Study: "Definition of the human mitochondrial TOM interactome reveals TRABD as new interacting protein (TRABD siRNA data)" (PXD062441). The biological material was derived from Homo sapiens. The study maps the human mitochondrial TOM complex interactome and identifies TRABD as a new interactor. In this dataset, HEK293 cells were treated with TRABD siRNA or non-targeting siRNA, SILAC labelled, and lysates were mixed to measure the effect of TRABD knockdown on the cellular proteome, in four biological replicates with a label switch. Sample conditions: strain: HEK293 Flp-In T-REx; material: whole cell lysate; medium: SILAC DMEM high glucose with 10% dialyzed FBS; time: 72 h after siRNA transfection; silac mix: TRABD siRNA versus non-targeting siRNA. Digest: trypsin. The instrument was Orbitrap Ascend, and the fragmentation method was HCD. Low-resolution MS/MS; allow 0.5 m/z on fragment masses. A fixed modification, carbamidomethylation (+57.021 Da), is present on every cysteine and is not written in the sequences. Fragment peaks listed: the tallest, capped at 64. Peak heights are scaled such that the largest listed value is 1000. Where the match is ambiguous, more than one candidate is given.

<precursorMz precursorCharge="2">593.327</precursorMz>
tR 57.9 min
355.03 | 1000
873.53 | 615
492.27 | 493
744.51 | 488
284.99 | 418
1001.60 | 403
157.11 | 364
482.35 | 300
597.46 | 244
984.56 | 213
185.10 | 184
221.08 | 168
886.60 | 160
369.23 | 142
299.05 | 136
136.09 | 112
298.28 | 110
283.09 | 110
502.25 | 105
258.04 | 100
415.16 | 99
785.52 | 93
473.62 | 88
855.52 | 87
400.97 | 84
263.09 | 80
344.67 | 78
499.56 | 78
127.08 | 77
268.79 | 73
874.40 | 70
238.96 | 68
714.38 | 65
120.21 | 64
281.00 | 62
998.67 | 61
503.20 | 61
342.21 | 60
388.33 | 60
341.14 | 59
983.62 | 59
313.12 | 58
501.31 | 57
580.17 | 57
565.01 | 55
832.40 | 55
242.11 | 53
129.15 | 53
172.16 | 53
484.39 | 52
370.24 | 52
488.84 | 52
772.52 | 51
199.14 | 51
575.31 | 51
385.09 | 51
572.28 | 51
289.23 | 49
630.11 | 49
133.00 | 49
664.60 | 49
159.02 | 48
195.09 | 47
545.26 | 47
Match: ALQEFDLALR(+10.01)
Assignment confidence: near certain
Mods: a heavy SILAC label on R10
Molecular formula: C47[13C]6H86N10[15N]4O16
Monoisotopic mass: 1184.6429 Da
Share of listed intensity explained: 40%
Backbone bonds with an ion: 7 of 9
Protein match: Probable ATP-dependent RNA helicase DDX27 (DDX27, Q96GQ7)
Position in protein: 636-645
Order not fixed by the main ion series: A1-L2, L9-R10
Marked peaks:
mz,ion
873.53,y7
744.51,y6
1001.60,y8
157.11,a2
482.35,y4
597.46,y5
984.56,b9-NH3 or y8-NH3
185.10,y1 or b2
369.23,y3
298.28,y2
855.52,y7-H2O
874.40,y7 13C
120.21,imm. F
313.12,b3
572.28,b5-NH3